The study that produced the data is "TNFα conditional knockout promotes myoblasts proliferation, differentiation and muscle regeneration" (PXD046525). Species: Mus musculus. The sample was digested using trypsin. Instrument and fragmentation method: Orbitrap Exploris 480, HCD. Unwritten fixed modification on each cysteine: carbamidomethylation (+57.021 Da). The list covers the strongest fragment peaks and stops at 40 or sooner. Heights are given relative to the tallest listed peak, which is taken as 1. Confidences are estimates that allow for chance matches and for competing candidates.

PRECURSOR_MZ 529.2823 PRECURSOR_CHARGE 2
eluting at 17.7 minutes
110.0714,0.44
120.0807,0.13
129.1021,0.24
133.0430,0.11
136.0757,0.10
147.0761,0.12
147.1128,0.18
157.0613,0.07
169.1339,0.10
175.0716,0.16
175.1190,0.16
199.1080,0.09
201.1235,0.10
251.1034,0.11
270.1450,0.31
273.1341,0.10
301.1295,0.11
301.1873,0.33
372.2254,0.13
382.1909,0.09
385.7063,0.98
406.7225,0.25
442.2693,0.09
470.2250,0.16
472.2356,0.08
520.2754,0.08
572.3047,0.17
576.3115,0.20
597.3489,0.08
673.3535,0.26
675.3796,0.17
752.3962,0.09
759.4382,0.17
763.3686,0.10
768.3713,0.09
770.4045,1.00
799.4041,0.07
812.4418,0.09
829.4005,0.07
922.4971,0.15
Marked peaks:
147.1128,y1 +K
301.1873,y3 +PG
372.2254,y4 +A
572.3047,y6 +AE
673.3535,y7 +T
770.4045,y8 +P
385.7063,y8^2
175.0716,b2 +SS
129.1021,y1-H2O
752.3962,y8-H2O
157.0613,b2-H2O
270.1450,b3-H2O
147.0761,a2
520.2754,parent-H2O^2
199.1080,int PT
201.1235,int SL
470.2250,int PTAEA
Putative peptide: SSLPTAEAPGK
Reliability: almost certain
PTMs: none; Elemental formula: C45H76N12O17; Calculated monoisotopic mass: 1056.5451 Da; Error: +4.6 ppm; Intensity explained: 59%; Cleavages seen: 7 of 10; Protein: SEC24 homolog D, COPII coat complex component (Sec24d, Q6NXL1); Specificity: one end was not made by the enzyme